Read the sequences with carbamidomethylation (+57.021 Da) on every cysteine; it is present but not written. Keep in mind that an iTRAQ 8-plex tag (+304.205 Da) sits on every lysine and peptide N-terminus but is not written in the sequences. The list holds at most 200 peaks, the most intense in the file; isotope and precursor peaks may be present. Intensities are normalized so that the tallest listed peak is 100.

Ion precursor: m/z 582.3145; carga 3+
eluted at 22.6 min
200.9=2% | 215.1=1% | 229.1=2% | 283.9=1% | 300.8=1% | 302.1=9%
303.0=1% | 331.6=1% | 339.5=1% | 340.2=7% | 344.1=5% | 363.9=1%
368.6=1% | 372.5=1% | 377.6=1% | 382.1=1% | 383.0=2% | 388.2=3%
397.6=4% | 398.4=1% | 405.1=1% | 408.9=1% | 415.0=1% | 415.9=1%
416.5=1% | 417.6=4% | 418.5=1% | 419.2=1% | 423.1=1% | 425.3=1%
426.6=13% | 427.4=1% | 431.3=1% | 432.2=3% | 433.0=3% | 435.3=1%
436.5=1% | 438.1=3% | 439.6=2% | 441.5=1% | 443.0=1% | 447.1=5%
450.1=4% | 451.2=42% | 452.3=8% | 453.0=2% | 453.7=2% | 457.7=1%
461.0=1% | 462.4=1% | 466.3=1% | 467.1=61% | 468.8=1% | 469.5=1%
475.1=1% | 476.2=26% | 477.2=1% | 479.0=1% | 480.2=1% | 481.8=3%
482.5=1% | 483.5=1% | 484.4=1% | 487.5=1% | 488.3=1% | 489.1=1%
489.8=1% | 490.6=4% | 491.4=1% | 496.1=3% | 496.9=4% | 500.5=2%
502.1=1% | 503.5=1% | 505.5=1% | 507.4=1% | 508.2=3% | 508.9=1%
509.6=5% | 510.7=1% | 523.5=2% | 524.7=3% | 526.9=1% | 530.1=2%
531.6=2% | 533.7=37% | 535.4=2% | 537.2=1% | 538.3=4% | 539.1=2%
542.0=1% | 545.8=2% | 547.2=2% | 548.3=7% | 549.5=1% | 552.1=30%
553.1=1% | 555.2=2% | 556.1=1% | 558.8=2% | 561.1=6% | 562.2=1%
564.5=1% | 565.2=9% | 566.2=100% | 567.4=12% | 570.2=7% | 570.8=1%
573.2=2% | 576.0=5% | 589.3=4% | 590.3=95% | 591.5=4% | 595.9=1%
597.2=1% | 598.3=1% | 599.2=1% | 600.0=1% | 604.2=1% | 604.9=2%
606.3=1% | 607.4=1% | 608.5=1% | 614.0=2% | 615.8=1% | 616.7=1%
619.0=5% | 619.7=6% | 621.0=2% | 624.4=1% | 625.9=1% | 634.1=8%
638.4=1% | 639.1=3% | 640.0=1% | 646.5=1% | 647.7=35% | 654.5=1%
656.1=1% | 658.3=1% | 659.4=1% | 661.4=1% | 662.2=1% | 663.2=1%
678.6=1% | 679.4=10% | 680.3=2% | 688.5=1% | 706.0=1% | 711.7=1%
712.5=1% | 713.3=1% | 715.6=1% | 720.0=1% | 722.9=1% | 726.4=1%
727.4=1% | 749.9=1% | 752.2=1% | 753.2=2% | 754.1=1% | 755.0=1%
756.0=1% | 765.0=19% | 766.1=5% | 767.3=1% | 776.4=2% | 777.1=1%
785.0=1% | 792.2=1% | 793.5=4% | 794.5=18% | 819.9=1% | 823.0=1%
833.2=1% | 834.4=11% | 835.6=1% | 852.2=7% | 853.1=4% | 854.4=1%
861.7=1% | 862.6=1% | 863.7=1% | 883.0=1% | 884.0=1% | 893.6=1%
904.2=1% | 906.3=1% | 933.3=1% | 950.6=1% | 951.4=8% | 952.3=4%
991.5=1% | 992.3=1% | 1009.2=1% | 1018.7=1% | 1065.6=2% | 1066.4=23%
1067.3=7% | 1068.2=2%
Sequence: S[+27.9949]DVMSVDIDK [70%]; or SDVMS[+27.9949]VDIDK [10%]; or other [20%]
Source protein: Small ribosomal subunit protein RACK1 (ASC1, P38011)
Residues: 108-117
Precursor neutral mass: 1743.922 Da
Ion assignments under the best match:
426.6 → b5++
447.1 → y5++
451.2 → y1
452.3 → y1 M+1
467.1 → b6-H2O++
476.2 → b6++
490.6 → y6++
533.7 → b7++
566.2 → y2
590.3 → b8++
634.1 → b3
647.7 → b9++
679.4 → y3
680.3 → y3 M+1
765.0 → b4
766.1 → b4 M+1
776.4 → y4-H2O
794.5 → y4
834.4 → b5-H2O
852.2 → b5
853.1 → b5 M+1
951.4 → b6
952.3 → b6 M+1
1066.4 → b7
1067.3 → b7 M+1

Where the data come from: This sample is of Saccharomyces cerevisiae origin. Proteins were digested with trypsin. Fragmented by CID. Expect fragment mass errors of up to 0.5 m/z.